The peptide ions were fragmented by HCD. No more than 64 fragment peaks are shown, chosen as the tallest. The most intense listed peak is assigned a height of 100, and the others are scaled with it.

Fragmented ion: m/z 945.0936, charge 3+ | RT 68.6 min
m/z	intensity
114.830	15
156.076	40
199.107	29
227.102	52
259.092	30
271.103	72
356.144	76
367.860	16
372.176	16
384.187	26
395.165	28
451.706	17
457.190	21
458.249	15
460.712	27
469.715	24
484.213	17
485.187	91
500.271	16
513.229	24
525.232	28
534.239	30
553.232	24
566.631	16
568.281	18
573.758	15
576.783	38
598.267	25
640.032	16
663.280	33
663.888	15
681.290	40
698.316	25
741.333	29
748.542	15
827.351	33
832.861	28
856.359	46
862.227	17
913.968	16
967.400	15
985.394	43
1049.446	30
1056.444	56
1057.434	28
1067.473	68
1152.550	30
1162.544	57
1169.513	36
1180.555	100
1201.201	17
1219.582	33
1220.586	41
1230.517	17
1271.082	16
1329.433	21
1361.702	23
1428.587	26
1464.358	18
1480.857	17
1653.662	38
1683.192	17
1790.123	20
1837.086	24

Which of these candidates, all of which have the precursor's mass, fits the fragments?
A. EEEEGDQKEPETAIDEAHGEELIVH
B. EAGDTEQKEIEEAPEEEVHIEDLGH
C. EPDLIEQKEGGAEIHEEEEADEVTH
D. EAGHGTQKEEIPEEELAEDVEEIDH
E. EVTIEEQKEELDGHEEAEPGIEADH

Selected: D, EAGHGTQKEEIPEEELAEDVEEIDH. b and y ion matches: 2 for A, 2 for B, 2 for C, 18 for D and 5 for E.

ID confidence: almost certain, 99%
Peak labels: 156.076 -> y1, 271.103 -> y2, 384.187 -> y3, 513.229 -> y4, 741.333 -> y6, 856.359 -> y7, 985.394 -> y8, 1056.444 -> y9, 1169.513 -> y10, 827.351 -> y14²⁺, 395.165 -> b4, 553.232 -> b6, 681.290 -> b7, 469.715 -> b9²⁺, 1067.473 -> b10, 534.239 -> b10²⁺, 1180.555 -> b11, 832.861 -> b15²⁺, 967.400 -> y8-H2O, 484.213 -> y8-H2O²⁺, 663.280 -> b7-H2O, 460.712 -> b9-H2O²⁺, 1049.446 -> b10-H2O, 525.232 -> b10-H2O²⁺, 1162.544 -> b11-H2O, 1152.550 -> a11, 199.107 -> PE-CO internal, 227.102 -> PE internal, 259.092 -> EE internal, 356.144 -> PEE internal, 372.176 -> EEI internal, 485.187 -> PEEE internal, 500.271 -> KEEI internal, 598.267 -> PEEEL internal